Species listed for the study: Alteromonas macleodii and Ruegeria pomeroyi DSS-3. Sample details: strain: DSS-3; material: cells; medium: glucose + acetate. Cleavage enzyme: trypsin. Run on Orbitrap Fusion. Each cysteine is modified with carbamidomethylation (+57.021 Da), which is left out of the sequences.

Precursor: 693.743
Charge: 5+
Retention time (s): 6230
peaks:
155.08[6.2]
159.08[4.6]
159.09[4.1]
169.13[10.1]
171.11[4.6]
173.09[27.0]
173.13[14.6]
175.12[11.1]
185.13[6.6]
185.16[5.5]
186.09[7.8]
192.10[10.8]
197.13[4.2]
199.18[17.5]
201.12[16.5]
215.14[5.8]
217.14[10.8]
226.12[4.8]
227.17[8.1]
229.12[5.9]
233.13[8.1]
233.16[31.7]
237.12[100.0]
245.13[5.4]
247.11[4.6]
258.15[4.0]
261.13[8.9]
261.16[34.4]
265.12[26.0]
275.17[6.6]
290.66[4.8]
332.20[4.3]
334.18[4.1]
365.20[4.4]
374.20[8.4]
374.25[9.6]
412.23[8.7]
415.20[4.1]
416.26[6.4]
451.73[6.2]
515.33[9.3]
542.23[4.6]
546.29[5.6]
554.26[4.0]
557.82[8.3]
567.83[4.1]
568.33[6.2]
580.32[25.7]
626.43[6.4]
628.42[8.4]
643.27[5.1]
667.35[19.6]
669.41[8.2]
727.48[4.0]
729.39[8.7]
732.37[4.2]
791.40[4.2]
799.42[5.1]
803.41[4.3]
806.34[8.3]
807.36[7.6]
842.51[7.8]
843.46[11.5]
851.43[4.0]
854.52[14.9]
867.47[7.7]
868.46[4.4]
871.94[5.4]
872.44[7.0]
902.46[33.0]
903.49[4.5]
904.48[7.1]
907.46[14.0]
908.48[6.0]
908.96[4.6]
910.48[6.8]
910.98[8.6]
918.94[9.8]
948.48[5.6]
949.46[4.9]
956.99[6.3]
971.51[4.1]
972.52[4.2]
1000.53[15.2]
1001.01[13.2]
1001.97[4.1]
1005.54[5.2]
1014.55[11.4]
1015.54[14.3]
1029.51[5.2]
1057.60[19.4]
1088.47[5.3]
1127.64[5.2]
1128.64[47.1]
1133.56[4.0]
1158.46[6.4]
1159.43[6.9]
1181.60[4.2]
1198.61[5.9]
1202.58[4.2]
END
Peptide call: TYYTAGFHEPGAGLSVATNREVFESLSPAHQK, probability 90%
Modified residues: none | Elemental formula: C155H230N42O49 | Intensity explained: 26% | Backbone bonds with an ion: 9 of 31 | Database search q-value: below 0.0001 | Source protein: Bacterial extracellular solute-binding protein, family 7 (SPO2573, Q5LQB9) | Protein's organism: Ruegeria pomeroyi
Explained peaks:
- 186.09: internal GAG
- 226.12: internal PGA
- 237.12: a2
- 247.11: b2-H2O
- 258.15: y2-NH3
- 265.12: b2
- 275.17: y2
- 290.66: y5++
- 334.18: y6++
- 412.23: y3
- 580.32: y5
- 667.35: y6
- 867.47: y8
- 871.94: y15++
- 872.44: y15++ isotope
- 907.46: y16++
- 948.48: y17-NH3++
- 956.99: y17++